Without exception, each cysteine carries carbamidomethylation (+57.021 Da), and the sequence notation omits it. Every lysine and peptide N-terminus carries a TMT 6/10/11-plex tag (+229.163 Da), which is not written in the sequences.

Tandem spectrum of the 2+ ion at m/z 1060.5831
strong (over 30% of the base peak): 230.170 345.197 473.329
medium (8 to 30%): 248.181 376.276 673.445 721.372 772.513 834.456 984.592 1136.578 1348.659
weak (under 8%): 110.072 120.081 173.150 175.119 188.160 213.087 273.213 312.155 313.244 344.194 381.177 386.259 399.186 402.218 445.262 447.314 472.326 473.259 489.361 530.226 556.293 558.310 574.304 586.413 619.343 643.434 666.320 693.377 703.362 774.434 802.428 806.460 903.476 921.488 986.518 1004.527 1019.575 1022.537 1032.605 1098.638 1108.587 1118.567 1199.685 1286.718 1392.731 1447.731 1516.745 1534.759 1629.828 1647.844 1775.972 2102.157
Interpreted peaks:
120.081 → Imm-F
213.087 → PD internal
230.170 → tag ion
312.155 → PDV internal
345.197 → b1
376.276 → y1
399.186 → PDVS internal
402.218 → b2
445.262 → a3
473.259 → b3
473.329 → y2
556.293 → b4-H2O
574.304 → b4
586.413 → y3
673.445 → y4
693.377 → a5
703.362 → b5-H2O
721.372 → b5
772.513 → y5
806.460 → a6
834.456 → b6
903.476 → b7-H2O
921.488 → b7
984.592 → y7
1004.527 → b8-H2O
1022.537 → b8
1098.638 → y8
1108.587 → a9
1118.567 → b9-H2O
1136.578 → b9
1199.685 → y9
1286.718 → y10
1348.659 → b11
1447.731 → b12
1516.745 → b13-H2O
1534.759 → b13
1629.828 → b14-H2O
1647.844 → b14
1775.972 → y15
What it could be:
  N[Deamidated]GATFISTNPDVSIPK (prob. 99%)
Modified residues: deamidation on N1
Molecular formula: C89[13C]8H156N20[15N]2O30
Precursor error: -2.4 ppm
Explained intensity: 83%
Bond coverage: 14 of 15
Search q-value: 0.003
From protein: Acid sugar phosphatase (nagD, Q99VE8)
Location: 139-154
Precursor neutral mass: 2119.152 Da

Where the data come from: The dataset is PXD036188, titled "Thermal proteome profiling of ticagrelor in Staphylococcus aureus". Organism of origin: Staphylococcus aureus. Experimental condition: tmt mix: ticagrelor doses and temperatures (2D thermal proteome profiling). Digest: trypsin. The instrument was Q Exactive.